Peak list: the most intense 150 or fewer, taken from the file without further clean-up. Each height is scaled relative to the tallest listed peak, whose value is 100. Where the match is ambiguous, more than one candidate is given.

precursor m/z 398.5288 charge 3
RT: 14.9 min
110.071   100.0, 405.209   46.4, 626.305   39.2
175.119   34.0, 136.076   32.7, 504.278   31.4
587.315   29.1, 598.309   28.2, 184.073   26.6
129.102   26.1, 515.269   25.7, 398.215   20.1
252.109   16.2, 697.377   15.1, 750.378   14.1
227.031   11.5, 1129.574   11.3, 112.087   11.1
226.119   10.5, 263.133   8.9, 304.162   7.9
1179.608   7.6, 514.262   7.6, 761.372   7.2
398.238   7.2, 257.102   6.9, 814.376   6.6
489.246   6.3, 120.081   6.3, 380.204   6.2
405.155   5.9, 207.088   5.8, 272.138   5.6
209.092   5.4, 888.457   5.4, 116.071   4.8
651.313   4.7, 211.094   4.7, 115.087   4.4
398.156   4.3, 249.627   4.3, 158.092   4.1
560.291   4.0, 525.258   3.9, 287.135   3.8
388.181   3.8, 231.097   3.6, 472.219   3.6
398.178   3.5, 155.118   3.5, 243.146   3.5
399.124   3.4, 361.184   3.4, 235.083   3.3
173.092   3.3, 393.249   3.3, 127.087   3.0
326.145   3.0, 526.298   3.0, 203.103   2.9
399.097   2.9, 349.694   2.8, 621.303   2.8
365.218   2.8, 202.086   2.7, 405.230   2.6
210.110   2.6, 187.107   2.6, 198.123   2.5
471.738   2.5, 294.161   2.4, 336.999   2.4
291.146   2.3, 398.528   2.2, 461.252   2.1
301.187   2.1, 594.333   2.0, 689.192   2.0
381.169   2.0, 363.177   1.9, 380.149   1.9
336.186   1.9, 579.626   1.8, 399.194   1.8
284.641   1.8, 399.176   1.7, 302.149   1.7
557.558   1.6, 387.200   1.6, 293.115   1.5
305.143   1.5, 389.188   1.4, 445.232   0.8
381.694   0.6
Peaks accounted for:
175.119  y_1 +R
304.162  y_2 +E
405.209  y_3 +T
504.278  y_4 +V
651.313  y_5 +M(ox)
814.376  y_6 +Y
471.738  y_7++ +K
252.109  b_2 +HN
380.204  b_3 +K
272.138  b_4++ +Y
158.092  y_1-NH3
287.135  y_2-NH3
387.200  y_3-H2O
388.181  y_3-NH3
587.315  y_5-CH4SO
750.378  y_6-CH4SO
235.083  b_2-NH3
363.177  b_3-NH3
525.258  b_4-H2O
263.133  b_4-H2O++
626.305  b_5-CH4SO
398.528  prec+++
203.103  internal-TE-CO
231.097  internal-TE
243.146  internal-NK
110.071  immonium H
112.087  immonium R-NH3
136.076  immonium Y
389.188  y_3-NH3 13C
Peptide: HNKYM(ox)VTER
Confidence in the match: very high, 99%
Modifications: oxidation on M5
Formula: C50H80N16O16S
Calculated monoisotopic mass: 1192.5659 Da
Precursor error: -1.1 ppm
Cleavages seen: 7 of 8
Taxon: Homo sapiens
Stretches of unproven order: H1-N2

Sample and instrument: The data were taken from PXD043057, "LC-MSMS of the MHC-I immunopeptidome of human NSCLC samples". This one is from Homo sapiens. Sample conditions: material: lung tumor tissue; clinical group: non-small cell lung carcinoma; extract: MHC class I immunoprecipitation (W6/32), eluted peptides. The workflow contained no protease digestion step. Analysis was carried out on orbitrap.